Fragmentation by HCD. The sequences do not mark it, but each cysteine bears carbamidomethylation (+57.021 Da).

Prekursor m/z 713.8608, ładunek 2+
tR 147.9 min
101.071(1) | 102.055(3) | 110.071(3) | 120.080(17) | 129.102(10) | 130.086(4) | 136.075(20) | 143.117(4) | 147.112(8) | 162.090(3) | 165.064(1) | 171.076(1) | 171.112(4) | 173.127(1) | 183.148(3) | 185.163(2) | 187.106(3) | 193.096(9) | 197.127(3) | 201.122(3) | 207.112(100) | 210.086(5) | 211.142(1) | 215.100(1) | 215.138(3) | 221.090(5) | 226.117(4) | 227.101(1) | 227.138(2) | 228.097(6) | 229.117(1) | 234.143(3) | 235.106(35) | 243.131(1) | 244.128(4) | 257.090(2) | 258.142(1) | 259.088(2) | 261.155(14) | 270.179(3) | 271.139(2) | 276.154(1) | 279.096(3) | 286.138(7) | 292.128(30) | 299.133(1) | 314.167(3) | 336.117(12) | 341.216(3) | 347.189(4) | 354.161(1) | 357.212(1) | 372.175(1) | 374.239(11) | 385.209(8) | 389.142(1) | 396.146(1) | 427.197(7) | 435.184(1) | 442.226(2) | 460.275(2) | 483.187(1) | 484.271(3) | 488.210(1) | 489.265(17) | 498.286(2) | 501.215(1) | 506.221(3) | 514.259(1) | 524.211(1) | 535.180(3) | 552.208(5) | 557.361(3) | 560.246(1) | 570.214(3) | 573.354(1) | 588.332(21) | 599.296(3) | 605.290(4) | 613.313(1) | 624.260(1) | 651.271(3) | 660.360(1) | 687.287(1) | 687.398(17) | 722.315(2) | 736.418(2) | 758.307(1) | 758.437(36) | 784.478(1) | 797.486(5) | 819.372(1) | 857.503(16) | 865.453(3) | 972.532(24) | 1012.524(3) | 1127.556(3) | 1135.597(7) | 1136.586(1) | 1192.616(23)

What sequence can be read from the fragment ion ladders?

The precursor at m/z 713.8608 with charge 2+ has a neutral mass of 1425.707 Da.

Take water plus a proton (19.018) as the start and read the y series from the C-terminus:
y1 147.112: +128.094 = K
y2 261.155: +114.043 = N
y3 374.239: +113.084 = L/I
y4 489.265: +115.026 = D
y5 588.332: +99.067 = V
y6 687.398: +99.066 = V
y7 758.437: +71.039 = A
y8 857.503: +99.066 = V
y9 972.532: +115.029 = D
y10 1135.597: +163.065 = Y
y11 1192.616: +57.019 = G
Final y -> MH+: 234.10 = a gap that may be A + Y, or F + S, or H + P (this step gives no order)

b series, read from the N-terminus, starting from a proton (1.007):
b2 235.106: +234.099 = a gap that may be A + Y, or F + S, or H + P (this step gives no order)
b3 292.128: +57.022 = G
b5 570.214: +278.086 = a gap that may be D + Y, or M + M(+15.99) (this step gives no order)

Together the steps give (234.099 Da)GYDVAVVDLNK, with each open stretch written as its mass. Mass does not tell L from I, so L stands for either.

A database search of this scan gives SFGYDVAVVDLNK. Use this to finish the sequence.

- SF: calculated 234.100, observed 234.099
Its calculated mass is 1425.714 Da, and the precursor gives 1425.707.

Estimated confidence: very strong, 99%
Interpreted peaks:
147.112 y1
261.155 y2
374.239 y3
489.265 y4
588.332 y5
687.398 y6
758.437 y7
857.503 y8
972.532 y9
1135.597 y10
1192.616 y11
235.106 b2
292.128 b3
570.214 b5
129.102 y1-H2O
130.086 y1-NH3
244.128 y2-NH3
357.212 y3-NH3
552.208 b5-H2O
651.271 b6-H2O
722.315 b7-H2O
207.112 a2
143.117 int(VA-CO)
171.112 int(VA)
187.106 int(DV-CO)
193.096 int(GY-CO)
201.122 int(DL-CO)
215.100 int(DV)
221.090 int(GY)
229.117 int(DL)
270.179 int(VAV)
279.096 int(YD)
286.138 int(DVA)
314.167 int(VVD)
336.117 int(GYD)
385.209 int(DVAV)
435.184 int(GYDV)
442.226 int(VDLN)
483.187 int(FGYD)
120.080 imm F
136.075 imm Y